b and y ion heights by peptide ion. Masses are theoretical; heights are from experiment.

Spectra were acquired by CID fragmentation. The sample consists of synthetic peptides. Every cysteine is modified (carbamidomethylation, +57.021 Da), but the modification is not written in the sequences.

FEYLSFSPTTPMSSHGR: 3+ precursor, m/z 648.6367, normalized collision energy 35
277.118 14 b2
369.199 1 y3
386.182 3 y7++
436.706 2 y8++
440.182 18 b3
456.231 2 y4
487.230 1 y9++
535.756 21 y10++
543.263 3 y5
553.266 13 b4
579.272 45 y11++
640.298 30 b5
674.304 4 y6
696.322 100 y13++
752.864 23 y14++
771.357 17 y7
787.366 22 b6
834.396 79 y15++
856.885 1 b15++
872.404 3 y8
874.398 2 b7
898.917 2 y16++
1070.505 3 y10

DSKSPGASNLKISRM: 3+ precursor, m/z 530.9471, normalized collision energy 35
317.689 2 y5++
331.161 5 b3
374.231 1 y6++
393.191 7 y3
418.193 15 b4
422.693 1 b9++
431.252 2 y7++
474.768 5 y8++
479.235 2 b10++
506.276 19 y4
510.287 4 y9++
538.798 7 y10++
587.324 100 y11++
599.825 2 b12++
630.840 85 y12++
634.370 11 y5
643.305 2 b7
694.888 10 y13++
721.392 1 b14++
730.337 2 b8
747.455 2 y6
844.380 3 b9
948.530 2 y8
957.464 2 b10

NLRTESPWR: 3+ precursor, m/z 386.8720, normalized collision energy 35
175.119 2 y1
192.621 1 b3++
228.134 13 b2
229.629 50 y3++
243.145 1 b4++
273.145 19 y4++
307.666 19 b5++
337.666 2 y5++
351.182 25 b6++
361.198 23 y2
458.251 61 y3
466.241 100 y7++
522.783 23 y8++
545.283 19 y4
614.326 7 b5
701.358 8 b6

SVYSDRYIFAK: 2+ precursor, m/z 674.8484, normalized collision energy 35
218.150 12 y2
350.171 5 b3
365.218 42 y3
399.237 6 y6++
437.203 2 b4
456.751 1 y7++
478.302 11 y4
492.743 2 b8++
500.267 11 y8++
552.230 15 b5
566.277 6 b9++
581.798 92 y9++
601.796 5 b10++
631.332 8 y10++
641.366 10 y5
708.331 9 b6
797.467 47 y6
871.394 19 b7
912.494 11 y7
984.479 100 b8
999.526 29 y8
1131.547 80 b9
1162.589 44 y9
1202.584 100 b10

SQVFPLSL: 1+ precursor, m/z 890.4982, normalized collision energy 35
315.166 2 b3
332.218 1 y3
429.271 100 y4
462.235 8 b4
559.287 3 b5
576.339 37 y5
672.372 32 b6
675.408 12 y6
759.404 54 b7

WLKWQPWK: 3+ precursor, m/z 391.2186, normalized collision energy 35
215.626 10 y3++
300.171 7 b2
371.705 10 b5++
372.695 23 y5++
430.245 53 y3
436.742 43 y6++
493.285 100 y7++
513.271 20 b7++
614.345 7 b4
744.383 7 y5

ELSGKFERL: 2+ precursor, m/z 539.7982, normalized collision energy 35
243.134 6 b2
288.203 10 y2
346.708 3 y5++
375.219 6 y6++
387.187 1 b4
417.246 13 y3
418.735 54 y7++
474.251 100 b8++
475.277 42 y8++
515.282 4 b5
564.314 48 y4
662.351 1 b6
692.409 6 y5
749.430 16 y6
791.393 3 b7
836.462 30 y7

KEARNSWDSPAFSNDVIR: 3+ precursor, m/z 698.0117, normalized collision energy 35
258.145 2 b2
288.203 7 y2
300.167 2 b5++
329.182 1 b3
343.683 2 b6++
387.271 24 y3
425.725 3 y7++
436.722 10 b7++
461.243 2 y8++
485.283 26 b4
494.236 88 b8++
502.298 13 y4
509.769 58 y9++
537.752 48 b9++
553.285 17 y10++
586.278 27 b10++
599.326 9 b5
616.341 27 y5
621.797 69 b11++
686.358 36 b6
703.373 49 y6
738.847 14 b13++
747.355 2 y13++
795.868 4 b14++
804.376 3 y14++
850.442 100 y7
853.382 30 b15++
872.437 10 b7
882.427 5 y15++
902.916 5 b16++
917.945 37 y16++
921.479 46 y8
959.458 22 b17++
982.466 89 y17++
987.464 37 b8
1018.532 67 y9
1074.496 34 b9
1105.564 48 y10
1220.591 8 y11
1242.586 2 b11

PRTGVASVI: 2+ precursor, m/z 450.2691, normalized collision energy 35
132.102 6 y1
231.170 17 y2
254.161 6 b2
291.672 13 b6++
318.202 5 y3
335.188 24 b7++
384.722 100 b8++
389.239 5 y4
412.230 3 b4
511.299 24 b5
582.336 35 b6
646.377 5 y7
669.368 60 b7
768.436 70 b8

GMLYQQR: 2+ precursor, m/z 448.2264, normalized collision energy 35
175.119 6 y1
189.069 30 b2
302.153 35 b3
303.178 23 y2
354.195 100 y5++
419.716 6 y6++
431.236 43 y3
465.217 12 b4
593.275 9 b5
594.299 93 y4
707.383 67 y5
721.334 6 b6

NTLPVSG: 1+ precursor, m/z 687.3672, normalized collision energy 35
216.098 2 b2
329.182 7 b3
359.193 100 y4
426.235 2 b4
472.277 11 y5
525.303 13 b5
573.324 2 y6
612.335 20 b6